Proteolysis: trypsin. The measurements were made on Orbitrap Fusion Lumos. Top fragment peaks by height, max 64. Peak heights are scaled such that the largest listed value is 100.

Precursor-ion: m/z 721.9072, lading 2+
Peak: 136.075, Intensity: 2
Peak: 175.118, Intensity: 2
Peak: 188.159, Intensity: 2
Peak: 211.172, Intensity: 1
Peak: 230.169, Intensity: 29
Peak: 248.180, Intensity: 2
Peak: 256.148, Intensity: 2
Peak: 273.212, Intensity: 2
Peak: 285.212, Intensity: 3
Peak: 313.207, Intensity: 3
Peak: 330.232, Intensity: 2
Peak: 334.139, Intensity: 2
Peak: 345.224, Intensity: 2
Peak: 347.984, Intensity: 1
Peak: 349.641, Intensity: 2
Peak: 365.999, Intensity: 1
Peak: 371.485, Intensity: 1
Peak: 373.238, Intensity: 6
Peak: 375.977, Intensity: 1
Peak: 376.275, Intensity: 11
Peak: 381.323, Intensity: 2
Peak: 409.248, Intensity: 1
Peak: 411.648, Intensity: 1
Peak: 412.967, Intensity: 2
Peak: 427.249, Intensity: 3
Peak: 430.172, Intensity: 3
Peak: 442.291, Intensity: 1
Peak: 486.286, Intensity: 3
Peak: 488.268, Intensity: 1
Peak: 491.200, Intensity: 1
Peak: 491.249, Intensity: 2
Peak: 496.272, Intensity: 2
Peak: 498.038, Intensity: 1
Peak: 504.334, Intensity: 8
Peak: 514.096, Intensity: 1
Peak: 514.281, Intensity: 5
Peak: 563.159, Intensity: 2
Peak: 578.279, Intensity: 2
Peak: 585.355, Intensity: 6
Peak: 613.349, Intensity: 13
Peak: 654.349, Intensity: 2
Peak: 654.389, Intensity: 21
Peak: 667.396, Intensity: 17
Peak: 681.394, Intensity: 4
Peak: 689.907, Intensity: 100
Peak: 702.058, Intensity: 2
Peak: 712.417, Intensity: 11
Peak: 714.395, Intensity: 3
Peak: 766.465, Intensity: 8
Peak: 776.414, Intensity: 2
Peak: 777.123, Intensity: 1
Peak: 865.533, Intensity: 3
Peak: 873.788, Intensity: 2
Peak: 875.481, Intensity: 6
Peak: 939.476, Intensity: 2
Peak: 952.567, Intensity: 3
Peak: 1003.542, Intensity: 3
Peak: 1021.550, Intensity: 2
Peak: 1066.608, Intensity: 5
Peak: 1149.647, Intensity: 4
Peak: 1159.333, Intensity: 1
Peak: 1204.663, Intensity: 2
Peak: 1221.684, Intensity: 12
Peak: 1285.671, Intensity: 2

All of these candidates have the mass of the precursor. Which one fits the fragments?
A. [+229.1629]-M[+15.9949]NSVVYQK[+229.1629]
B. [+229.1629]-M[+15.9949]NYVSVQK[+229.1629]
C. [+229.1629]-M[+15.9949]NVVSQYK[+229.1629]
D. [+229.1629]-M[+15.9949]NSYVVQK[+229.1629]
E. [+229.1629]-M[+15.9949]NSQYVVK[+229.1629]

Choice A, [+229.1629]-M[+15.9949]NSVVYQK[+229.1629].

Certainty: 0.99
Identified fragments: 376.275 (y1); 504.334 (y2); 667.396 (y3); 766.465 (y4); 865.533 (y5); 952.567 (y6); 1066.608 (y7); 491.249 (b2); 578.279 (b3); 776.414 (b5); 939.476 (b6); 427.249 (b2-CH4SO); 514.281 (b3-CH4SO); 613.349 (b4-CH4SO); 712.417 (b5-CH4SO); 875.481 (b6-CH4SO); 1003.542 (b7-CH4SO); 689.907 (prec-CH4SO++); 136.075 (imm Y); 230.169 (intact tag)